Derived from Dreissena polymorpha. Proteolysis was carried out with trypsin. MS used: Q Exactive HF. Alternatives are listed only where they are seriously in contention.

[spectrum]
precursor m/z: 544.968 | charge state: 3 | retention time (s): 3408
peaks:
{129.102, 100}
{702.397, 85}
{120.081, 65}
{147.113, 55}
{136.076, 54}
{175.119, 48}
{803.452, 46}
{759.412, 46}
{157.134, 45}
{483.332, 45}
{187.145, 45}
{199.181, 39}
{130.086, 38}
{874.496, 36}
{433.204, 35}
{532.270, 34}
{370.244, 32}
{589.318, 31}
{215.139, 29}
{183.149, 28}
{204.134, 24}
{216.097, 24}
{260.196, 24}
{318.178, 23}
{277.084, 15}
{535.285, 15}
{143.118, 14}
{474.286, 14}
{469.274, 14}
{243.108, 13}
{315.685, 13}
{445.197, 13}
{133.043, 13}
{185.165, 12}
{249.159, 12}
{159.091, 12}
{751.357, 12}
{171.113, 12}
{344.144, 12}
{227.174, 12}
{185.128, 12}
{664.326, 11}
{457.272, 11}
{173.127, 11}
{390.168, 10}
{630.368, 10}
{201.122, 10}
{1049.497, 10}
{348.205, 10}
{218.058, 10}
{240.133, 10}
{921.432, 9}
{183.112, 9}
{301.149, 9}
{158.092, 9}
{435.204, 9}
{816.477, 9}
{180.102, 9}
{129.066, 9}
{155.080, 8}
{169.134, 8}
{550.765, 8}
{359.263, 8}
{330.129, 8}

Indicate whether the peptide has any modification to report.
Yes, oxidation on M5 and deamidation on N10.

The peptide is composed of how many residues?
It contains 14 residues.

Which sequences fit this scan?
KQILM(ox)EATLN(deam)DVIK
Confidence: 0.99

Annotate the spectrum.
120.081 (b_2-H2O^2), 129.102 (y_1-H2O), 130.086 (y_1-NH3), 147.113 (y_1), 240.133 (b_2-NH3), 260.196 (y_2), 315.685 (b_5^2), 330.129 (internal-N(deam)DV), 344.144 (internal-LN(deam)D), 359.263 (y_3), 370.244 (b_3), 390.168 (internal-LM(ox)E), 457.272 (y_4-NH3), 474.286 (y_4), 483.332 (b_4), 589.318 (y_5), 630.368 (b_5), 702.397 (y_6), 759.412 (b_6), 803.452 (y_7), 874.496 (y_8)

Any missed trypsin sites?
1, after K1.

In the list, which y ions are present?
y1, y2, y3, y4, y5, y6, y7 and y8.